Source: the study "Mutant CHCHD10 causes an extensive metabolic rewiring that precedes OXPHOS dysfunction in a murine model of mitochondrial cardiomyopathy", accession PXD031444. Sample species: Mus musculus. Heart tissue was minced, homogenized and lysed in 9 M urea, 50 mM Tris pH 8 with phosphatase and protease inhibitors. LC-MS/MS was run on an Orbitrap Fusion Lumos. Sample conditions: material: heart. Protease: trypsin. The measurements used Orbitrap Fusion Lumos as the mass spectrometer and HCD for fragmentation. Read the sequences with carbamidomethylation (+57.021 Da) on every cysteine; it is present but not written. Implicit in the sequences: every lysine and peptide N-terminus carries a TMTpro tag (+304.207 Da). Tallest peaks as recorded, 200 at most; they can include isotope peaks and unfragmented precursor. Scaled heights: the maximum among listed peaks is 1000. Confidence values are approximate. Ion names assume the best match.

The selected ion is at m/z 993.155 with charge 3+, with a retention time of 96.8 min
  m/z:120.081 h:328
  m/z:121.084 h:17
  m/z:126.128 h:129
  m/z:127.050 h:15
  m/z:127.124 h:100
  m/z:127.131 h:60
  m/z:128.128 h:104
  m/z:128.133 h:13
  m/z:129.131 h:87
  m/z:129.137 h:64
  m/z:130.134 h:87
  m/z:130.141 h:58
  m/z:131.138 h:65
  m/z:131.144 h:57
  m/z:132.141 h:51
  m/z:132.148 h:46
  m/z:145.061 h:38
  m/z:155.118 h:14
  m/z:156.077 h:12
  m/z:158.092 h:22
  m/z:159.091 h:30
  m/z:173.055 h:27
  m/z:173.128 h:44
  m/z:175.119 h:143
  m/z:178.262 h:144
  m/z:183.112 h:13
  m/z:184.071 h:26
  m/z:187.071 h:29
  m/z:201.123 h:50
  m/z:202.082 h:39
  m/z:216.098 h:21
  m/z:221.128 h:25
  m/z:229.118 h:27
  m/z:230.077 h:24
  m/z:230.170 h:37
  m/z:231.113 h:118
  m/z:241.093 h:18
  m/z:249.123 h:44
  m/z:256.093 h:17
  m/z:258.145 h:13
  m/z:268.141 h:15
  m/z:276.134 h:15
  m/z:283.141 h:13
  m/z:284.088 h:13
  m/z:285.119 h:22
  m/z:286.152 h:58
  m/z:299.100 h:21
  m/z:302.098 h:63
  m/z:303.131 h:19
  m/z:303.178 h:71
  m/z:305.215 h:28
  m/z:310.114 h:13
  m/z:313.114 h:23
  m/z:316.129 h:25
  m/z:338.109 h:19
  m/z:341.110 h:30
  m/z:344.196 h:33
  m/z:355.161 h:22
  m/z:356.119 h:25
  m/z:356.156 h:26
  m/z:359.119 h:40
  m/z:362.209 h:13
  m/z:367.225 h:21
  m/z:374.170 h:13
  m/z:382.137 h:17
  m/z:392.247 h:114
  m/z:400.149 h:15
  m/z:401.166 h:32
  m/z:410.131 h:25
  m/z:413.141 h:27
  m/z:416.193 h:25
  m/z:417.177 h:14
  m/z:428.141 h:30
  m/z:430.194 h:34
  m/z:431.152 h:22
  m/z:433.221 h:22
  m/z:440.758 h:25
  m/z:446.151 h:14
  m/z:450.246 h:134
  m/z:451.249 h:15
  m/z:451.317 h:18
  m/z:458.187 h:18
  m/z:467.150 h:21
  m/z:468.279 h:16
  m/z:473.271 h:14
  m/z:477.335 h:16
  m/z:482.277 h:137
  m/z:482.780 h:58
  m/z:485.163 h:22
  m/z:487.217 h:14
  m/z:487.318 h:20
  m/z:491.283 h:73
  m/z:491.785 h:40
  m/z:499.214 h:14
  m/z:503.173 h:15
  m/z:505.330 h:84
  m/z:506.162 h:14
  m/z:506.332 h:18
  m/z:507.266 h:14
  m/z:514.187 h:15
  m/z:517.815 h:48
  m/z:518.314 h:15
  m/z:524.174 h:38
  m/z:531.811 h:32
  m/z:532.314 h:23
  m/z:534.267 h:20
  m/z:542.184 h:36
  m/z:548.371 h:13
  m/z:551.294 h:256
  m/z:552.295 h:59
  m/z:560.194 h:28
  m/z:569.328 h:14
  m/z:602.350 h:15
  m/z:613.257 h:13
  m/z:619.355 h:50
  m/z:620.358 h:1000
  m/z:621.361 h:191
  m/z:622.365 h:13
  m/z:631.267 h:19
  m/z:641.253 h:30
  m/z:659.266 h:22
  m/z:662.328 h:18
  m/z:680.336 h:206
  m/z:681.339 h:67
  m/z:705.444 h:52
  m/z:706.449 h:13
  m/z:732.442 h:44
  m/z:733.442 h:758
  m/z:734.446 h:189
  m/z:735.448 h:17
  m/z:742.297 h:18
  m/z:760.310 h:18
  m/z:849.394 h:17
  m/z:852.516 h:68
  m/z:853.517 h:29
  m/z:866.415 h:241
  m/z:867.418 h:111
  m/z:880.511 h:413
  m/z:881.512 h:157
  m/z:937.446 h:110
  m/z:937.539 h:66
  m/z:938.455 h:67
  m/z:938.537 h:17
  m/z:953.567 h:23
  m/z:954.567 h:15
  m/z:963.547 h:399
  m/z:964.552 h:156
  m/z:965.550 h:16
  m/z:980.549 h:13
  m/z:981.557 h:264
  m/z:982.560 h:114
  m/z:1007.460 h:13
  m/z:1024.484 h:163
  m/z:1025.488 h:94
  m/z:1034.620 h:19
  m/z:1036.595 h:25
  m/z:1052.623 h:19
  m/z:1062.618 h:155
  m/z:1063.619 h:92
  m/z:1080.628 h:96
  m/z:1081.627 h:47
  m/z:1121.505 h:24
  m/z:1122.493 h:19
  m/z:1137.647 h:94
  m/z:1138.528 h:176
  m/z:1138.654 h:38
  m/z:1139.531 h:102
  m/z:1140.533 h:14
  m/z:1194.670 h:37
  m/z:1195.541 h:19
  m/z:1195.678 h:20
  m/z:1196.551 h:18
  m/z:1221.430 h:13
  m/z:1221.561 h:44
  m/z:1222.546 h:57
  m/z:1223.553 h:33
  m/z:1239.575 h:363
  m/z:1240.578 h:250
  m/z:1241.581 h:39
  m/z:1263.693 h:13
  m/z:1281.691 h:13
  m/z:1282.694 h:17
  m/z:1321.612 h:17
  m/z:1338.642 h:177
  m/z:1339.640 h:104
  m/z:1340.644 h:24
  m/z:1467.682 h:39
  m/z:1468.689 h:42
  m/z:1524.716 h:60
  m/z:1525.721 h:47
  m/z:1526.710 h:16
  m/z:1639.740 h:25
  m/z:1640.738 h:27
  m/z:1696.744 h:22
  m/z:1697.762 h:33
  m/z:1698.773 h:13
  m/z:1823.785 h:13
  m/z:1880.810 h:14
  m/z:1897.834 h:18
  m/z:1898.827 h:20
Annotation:
120.081 imm F
121.084 imm F 13C
126.128 tag reporter
127.050 GS-18 internal
127.124 tag reporter
127.131 tag reporter
128.128 tag reporter
128.133 tag reporter
129.131 tag reporter
129.137 tag reporter
130.134 tag reporter
130.141 tag reporter
131.138 tag reporter
131.144 tag reporter
132.141 tag reporter
132.148 tag reporter
145.061 GS internal
158.092 y1-17
159.091 imm W
173.055 GD internal
173.128 TV-28 internal
175.119 y1
183.112 TV-18 internal
184.071 NS-18 internal
187.071 GE internal
201.123 TV internal
202.082 NS internal
216.098 TN internal
221.128 FT-28 internal
229.118 LD internal
230.077 GDG internal
231.113 FT-18 internal
249.123 FT internal
258.145 TVG internal
276.134 FQ internal
284.088 DGE-18 internal
285.119 TNS-18 internal
286.152 y2-17
302.098 DGE internal
303.131 TNS internal
303.178 y2
305.215 cleaved tag
316.129 WE internal
344.196 IFT-18 internal
359.119 GDGE internal
362.209 IFT internal
374.170 TNSA internal
392.247 b1
401.166 DGEV internal
417.177 WET internal
433.221 y3-17
450.246 y3
451.249 y3 13C
477.335 a2
487.318 b2-18
505.330 b2
506.332 b2 13C
534.267 y4-17
551.294 y4
552.295 y4 13C
602.350 b3-18
620.358 b3
621.361 b3 13C
622.365 b3 13C2
662.328 y5-18
680.336 y5
681.339 y5 13C
705.444 a4
706.449 a4 13C
733.442 b4
734.446 b4 13C
735.448 b4 13C2
849.394 y6-17
852.516 a5
853.517 a5 13C
866.415 y6
867.418 y6 13C
880.511 b5
881.512 b5 13C
937.446 y7
938.455 y7 13C
953.567 a6
954.567 a6 13C
963.547 b6-18
964.552 b6-18 13C
965.550 b6-18 13C2
981.557 b6
982.560 b6 13C
1007.460 y8-17
1024.484 y8
1025.488 y8 13C
1062.618 b7-18
1063.619 b7-18 13C
1080.628 b7
1081.627 b7 13C
1121.505 y9-17
1137.647 b8
1138.528 y9
1138.654 b8 13C
1139.531 y9 13C
1140.533 y9 13C2
1194.670 b9
1195.678 b9 13C
1221.561 y10-18
1222.546 y10-17
1223.553 y10-17 13C
1239.575 y10
1240.578 y10 13C
1241.581 y10 13C2
1263.693 b10-18
1281.691 b10
1282.694 b10 13C
1321.612 y11-17
1338.642 y11
1339.640 y11 13C
1340.644 y11 13C2
1467.682 y12
1468.689 y12 13C
1524.716 y13
1525.721 y13 13C
1639.740 y14
1640.738 y14 13C
1696.744 y15
1823.785 y17-17
1880.810 y18-17
1897.834 y18
1898.827 y18 13C
Best match: SLDIFTVGGSGDGEVTNSAWETFQR
Probability correct: 99%
Modifications: only the fixed ones
Molecular formula: C124[13C]7H198N32[15N]2O45
Calculated mass: 2976.4426 Da
Explained intensity: 84%
Protein match: Laminin subunit beta-1 (Lamb1, P02469)
Position in protein: 712-736
Precursor neutral mass: 2976.443 Da
Residues the ladder does not order: none